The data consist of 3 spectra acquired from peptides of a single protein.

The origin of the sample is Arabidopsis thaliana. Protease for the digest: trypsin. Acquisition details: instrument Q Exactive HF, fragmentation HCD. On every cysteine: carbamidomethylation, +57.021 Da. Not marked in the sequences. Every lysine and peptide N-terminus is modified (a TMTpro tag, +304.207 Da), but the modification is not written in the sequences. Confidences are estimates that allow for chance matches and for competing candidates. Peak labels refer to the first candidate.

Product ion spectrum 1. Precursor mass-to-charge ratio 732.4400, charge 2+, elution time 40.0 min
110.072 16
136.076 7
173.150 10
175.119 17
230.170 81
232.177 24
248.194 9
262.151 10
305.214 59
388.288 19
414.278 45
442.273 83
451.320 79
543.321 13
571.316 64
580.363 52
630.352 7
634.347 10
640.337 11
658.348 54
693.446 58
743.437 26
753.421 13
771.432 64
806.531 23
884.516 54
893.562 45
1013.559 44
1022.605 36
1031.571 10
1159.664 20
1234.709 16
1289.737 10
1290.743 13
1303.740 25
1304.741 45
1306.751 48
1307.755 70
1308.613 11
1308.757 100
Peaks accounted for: y_1 +K 451.320, y_2 +E 580.363, y_3 +L 693.446, y_4 +L 806.531, y_5 +S 893.562, y_6 +E 1022.605, b_1 +H 442.273, b_2 +E 571.316, b_3 +S 658.348, b_4 +L 771.432, b_5 +L 884.516, b_6 +E 1013.559, b_3-H2O 640.337, b_4-H2O 753.421, a_1 414.278, a_2 543.321, a_3 630.352, a_4 743.437, H immonium 110.072, tag ion 305.214
Peptide call: HESLLEK (prob. 99%)

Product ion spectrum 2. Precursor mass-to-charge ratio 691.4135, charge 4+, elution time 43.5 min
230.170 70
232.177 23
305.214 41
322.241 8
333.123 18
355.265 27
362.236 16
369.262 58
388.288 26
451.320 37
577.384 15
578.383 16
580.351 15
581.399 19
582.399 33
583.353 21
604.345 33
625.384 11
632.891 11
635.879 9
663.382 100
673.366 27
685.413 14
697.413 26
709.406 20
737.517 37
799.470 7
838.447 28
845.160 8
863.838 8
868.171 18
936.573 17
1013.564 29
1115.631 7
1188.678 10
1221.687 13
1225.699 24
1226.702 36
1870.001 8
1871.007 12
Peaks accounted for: y_1 +K 451.320, y_3 +EE 709.406, y_4 +E 838.447, y_5^2+ +K 635.879, y_6^2+ +V 685.413, y_8^2+ +VE 799.470, y_12^2+ 1013.564, b_1 +K 737.517, b_1^2+ 369.262, b_5^2+ 583.353, b_6^2+ +V 632.891, b_7^2+ +E 697.413, tag ion 305.214
Peptide call: KPTTEVEVKEEEK (prob. 99%)

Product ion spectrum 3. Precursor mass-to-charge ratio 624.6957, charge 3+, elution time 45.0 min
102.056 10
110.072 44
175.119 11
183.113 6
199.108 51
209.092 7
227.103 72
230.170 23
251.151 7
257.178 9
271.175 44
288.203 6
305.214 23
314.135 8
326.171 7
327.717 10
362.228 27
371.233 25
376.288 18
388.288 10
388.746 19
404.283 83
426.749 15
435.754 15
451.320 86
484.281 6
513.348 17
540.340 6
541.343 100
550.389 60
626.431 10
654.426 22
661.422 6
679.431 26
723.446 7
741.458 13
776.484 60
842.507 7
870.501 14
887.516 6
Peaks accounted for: y_1 +K 451.320, y_2 +V 550.389, y_3 +E 679.431, y_4 +P 776.484, y_4^2+ 388.746, b_1 +V 404.283, b_2 +H 541.343, b_2^2+ 271.175, b_3 +I 654.426, b_3^2+ 327.717, b_4 +S 741.458, b_4^2+ 371.233, b_5 +E 870.501, b_5^2+ 435.754, b_6^2+ +P 484.281, y_3-H2O 661.422, y_5-H2O 887.516, b_4-H2O 723.446, b_4-H2O^2+ 362.228, b_5-H2O^2+ 426.749, a_1 376.288, a_2 513.348, a_3 626.431, a_5 842.507, int. EP-CO 199.108, int. EP-H2O 209.092, int. EP 227.103, int. HI 251.151, int. SEP 314.135, int. PEV 326.171, E immonium 102.056, H immonium 110.072, tag ion 305.214
Peptide call: VHISEPEPEVK (prob. 99%)

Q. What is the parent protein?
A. Dehydrin ERD14 (ERD14, P42763).

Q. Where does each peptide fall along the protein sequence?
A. VHISEPEPEVK (56-66), HESLLEK (67-73), KPTTEVEVKEEEK (103-115).

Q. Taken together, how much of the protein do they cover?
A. That is 31 of 185 residues, so 17%.